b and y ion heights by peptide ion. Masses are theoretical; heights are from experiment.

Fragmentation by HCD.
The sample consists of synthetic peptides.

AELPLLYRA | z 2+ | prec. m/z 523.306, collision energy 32
201.087 529 (b2)
246.156 10 (y2)
314.171 50 (b3)
366.724 500 (y6++)
409.219 80 (y3)
423.266 60 (y7++)
522.303 220 (y4)
635.388 180 (y5)
732.440 999 (y6)
845.524 120 (y7)

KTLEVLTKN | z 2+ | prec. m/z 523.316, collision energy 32
133.061 458 (y1)
230.150 999 (b2)
261.156 583 (y2)
343.234 208 (b3)
362.203 458 (y3)
472.277 125 (b4)
475.287 333 (y4)
571.345 375 (b5)
574.356 291 (y5)
684.429 458 (b6)
703.398 208 (y6)
785.477 416 (b7)
816.483 375 (y7)
913.572 83 (b8)
917.530 458 (y8)

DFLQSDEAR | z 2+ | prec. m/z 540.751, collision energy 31
175.119 73 (y1)
246.156 207 (y2)
263.103 719 (b2)
353.162 24 (y6++)
375.199 183 (y3)
376.187 97 (b3)
409.704 49 (y7++)
490.226 122 (y4)
577.258 938 (y5)
705.316 999 (y6)
818.400 621 (y7)

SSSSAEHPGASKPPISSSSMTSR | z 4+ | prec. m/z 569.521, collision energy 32
175.071 390 (b2)
175.119 50 (y1)
262.151 20 (y2)
363.199 60 (y3)
494.239 30 (y4)
526.756 70 (y10++)
530.603 210 (y16+++)
575.282 999 (y11++)
576.290 320 (y17+++)
581.271 80 (y5)
619.304 40 (y18+++)
639.330 30 (y12++)
642.983 160 (y19+++)
668.303 80 (y6)
671.993 410 (y20+++)
682.846 20 (y13++)
701.004 699 (y21+++)
717.355 20 (b15++)
730.015 170 (y22+++)
746.875 110 (y15++)
755.335 120 (y7)
795.401 739 (y16++)
842.367 370 (y8)
863.931 50 (y17++)
928.452 20 (y18++)
955.451 70 (y9)
1052.504 240 (y10)
1149.557 370 (y11)

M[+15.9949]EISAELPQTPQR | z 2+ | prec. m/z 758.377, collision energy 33
175.119 60 (y1)
277.085 460 (b2)
363.698 20 (y6++)
390.169 509 (b3)
400.230 190 (y3)
477.201 60 (b4)
501.278 60 (y4)
548.238 30 (b5)
629.337 30 (y5)
677.281 90 (b6)
726.389 999 (y6)
790.365 30 (b7)
839.473 330 (y7)
968.516 290 (y8)
1039.553 250 (y9)
1126.585 739 (y10)
1239.669 210 (y11)
1368.712 20 (y12)

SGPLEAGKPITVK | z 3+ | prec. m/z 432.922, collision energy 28
145.061 538 (b2)
147.113 205 (y1)
242.114 103 (b3)
246.181 77 (y2)
279.186 410 (y5++)
347.229 103 (y3)
371.745 51 (y7++)
407.263 256 (y8++)
460.313 51 (y4)
471.785 384 (y9++)
528.327 538 (y10++)
557.366 436 (y5)
576.853 999 (y11++)
605.364 384 (y12++)
742.482 103 (y7)
813.519 128 (y8)
942.562 128 (y9)
1055.646 26 (y10)

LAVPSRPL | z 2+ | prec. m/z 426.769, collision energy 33
185.128 430 (b2)
229.155 30 (y2)
284.197 20 (b3)
285.174 230 (y5++)
385.256 10 (y3)
472.288 110 (y4)
569.341 999 (y5)
668.409 140 (y6)
739.446 90 (y7)

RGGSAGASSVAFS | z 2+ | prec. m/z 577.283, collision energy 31
106.050 20 (y1)
253.118 440 (y2)
279.143 70 (b7++)
322.659 30 (b8++)
324.155 40 (y3)
366.175 80 (b9++)
415.709 180 (b10++)
429.220 20 (b5)
451.228 150 (b11++)
486.242 20 (b6)
557.279 70 (b7)
644.311 60 (b8)
731.343 310 (b9)
830.411 370 (b10)
901.449 999 (b11)

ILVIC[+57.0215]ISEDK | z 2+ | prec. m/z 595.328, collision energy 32
147.113 90 (y1)
227.175 999 (b2)
262.140 110 (y2)
326.244 370 (b3)
376.168 20 (y6++)
391.182 60 (y3)
432.710 10 (y7++)
439.328 30 (b4)
478.214 360 (y4)
482.244 10 (y8++)
591.298 290 (y5)
599.359 30 (b5)
751.329 689 (y6)
864.413 639 (y7)
963.482 939 (y8)
1076.566 230 (y9)